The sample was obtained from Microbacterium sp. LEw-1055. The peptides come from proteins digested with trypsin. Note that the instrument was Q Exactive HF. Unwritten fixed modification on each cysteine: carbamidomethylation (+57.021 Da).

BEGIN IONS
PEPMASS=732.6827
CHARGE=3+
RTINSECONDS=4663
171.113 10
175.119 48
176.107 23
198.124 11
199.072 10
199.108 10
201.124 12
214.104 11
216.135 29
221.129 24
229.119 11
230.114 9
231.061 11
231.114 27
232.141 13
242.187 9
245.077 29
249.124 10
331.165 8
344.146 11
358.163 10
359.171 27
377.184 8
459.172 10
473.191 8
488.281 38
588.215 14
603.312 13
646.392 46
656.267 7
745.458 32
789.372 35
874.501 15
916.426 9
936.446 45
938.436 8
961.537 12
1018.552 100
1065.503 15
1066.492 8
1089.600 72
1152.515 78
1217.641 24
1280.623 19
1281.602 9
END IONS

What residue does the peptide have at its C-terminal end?
Arginine, symbol R.

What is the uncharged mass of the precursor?
2195.026 Da, obtained as 3 × (m/z − 1.00728).

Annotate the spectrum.
- y1, 175.119
- y4, 488.281
- y5, 603.312
- y7, 789.372
- y8, 936.446
- y9, 1065.503
- y10, 1152.515
- y11, 1280.623
- b2, 216.135
- b3, 331.165
- b8, 916.426
- y6-17^2, 358.163
- b2-18, 198.124
- b2-17, 199.108
- DDL internal, 344.146
- DDLD internal, 459.172
- DLDE internal, 473.191

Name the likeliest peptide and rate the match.
SKDDLDELKSEFGEDELAR - confident
Probable second peptide in the scan: FTQAGSEVSTLLGR, 2+, precursor 733.39. Ions: y2 232.141, b2 249.124, b3 377.184, y6 646.392, y7 745.458, y8 874.501, y9 961.537, y10 1018.552, y11 1089.600